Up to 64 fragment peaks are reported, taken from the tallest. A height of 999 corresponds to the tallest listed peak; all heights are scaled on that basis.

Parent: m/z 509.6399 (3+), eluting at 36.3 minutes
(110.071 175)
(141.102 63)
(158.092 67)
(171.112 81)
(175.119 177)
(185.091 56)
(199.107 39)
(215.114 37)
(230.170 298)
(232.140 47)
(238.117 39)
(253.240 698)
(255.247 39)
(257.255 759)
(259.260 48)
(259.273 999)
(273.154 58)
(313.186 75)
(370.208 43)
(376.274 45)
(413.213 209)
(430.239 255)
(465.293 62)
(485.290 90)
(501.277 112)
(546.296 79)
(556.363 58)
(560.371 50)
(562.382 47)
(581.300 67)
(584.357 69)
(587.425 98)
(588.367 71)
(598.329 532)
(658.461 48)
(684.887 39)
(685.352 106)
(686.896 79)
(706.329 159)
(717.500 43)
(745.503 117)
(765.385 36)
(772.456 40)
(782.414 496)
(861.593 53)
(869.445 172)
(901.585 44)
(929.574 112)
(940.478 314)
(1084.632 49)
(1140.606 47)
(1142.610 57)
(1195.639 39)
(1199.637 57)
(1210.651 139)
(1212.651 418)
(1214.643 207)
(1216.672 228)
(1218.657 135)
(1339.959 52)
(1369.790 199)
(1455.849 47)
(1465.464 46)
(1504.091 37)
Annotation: y6+ at 598.329, y8+ at 782.414, y10+ at 940.478, tag ion at 230.170, y4+ at 430.239, y4-NH3+ at 413.213, y1+ at 175.119, y9+ at 869.445, b5+ at 929.574, y5+ at 501.277, b1+ at 587.425, y6-NH3+ at 581.300, y1-NH3+ at 158.092, b5++ at 465.293, b2+ at 658.461, y2+ at 232.140, a5+ at 901.585, a3+ at 717.500, y2-NH3+ at 215.114, y8-NH3+ at 765.385
Match: (tmt)-K(tmt)ASPSPAPTGR, 99%
Modifications: a TMT 6/10/11-plex tag on the N-terminus and a TMT 6/10/11-plex tag on K1
Elemental formula: C61[13C]8H117N17[15N]2O19
Mass error: -0.2 ppm
Share of listed intensity explained: 35%
Cleavages seen: 8 of 10
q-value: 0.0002
Taxon: Mytilus galloprovincialis
Neutral mass: 1525.898 Da
Order not fixed by the main ion series: P4-S5, P8-T9

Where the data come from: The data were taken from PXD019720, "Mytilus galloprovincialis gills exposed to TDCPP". The sample is from Mytilus galloprovincialis. Sample conditions: run type: fraction series; material: gills; mixed conditions: control, solvent control (acetone) and TDCPP 10 µg/L at 7 and 28 days; extract: high pH reversed-phase peptide fraction; fraction: fraction 7. Cleaved with trypsin. Source instrument: LTQ Orbitrap Elite.